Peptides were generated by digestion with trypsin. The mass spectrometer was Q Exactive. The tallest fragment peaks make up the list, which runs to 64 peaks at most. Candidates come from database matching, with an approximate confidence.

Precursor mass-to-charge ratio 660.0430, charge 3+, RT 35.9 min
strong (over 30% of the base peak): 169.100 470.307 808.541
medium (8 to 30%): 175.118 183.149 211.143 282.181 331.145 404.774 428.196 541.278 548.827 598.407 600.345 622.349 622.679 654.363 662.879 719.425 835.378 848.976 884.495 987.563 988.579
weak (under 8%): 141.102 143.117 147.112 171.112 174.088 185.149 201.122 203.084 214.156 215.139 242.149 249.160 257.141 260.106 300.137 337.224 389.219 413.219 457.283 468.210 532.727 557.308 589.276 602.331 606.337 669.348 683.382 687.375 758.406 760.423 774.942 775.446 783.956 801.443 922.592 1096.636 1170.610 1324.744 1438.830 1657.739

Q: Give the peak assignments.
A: 175.118 [y1+ +R]; 470.307 [y4+ +PVV]; 598.407 [y5+ +K]; 808.541 [y7+ +PL]; 404.774 [y7++]; 922.592 [y8+ +N]; 1096.636 [y10+ +SS]; 548.827 [y10++]; 606.337 [y11++ +D]; 1324.744 [y12+ +L]; 662.879 [y12++]; 719.425 [y13++ +I]; 848.976 [y15++ +MQ]; 884.495 [y16++ +A]; 622.349 [y17+++ +P]; 211.143 [b2+ +LP]; 282.181 [b3+ +A]; 413.219 [b4+ +M]; 541.278 [b5+ +Q]; 654.363 [b6+ +I]; 774.942 [y14-NH3++]; 183.149 [a2+]; 203.084 [internal AM]; 214.156 [internal QI-CO]; 242.149 [internal QI]; 260.106 [internal MQ]; 300.137 [internal PAM]; 331.145 [internal AMQ]; 428.196 [internal PAMQ]; 622.679 [y17+++ isotope]; 775.446 [y14-NH3++ isotope]

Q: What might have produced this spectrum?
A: LPAMQILDSSNPLKPVVR
Confidence in the match: 99%
Next best: none found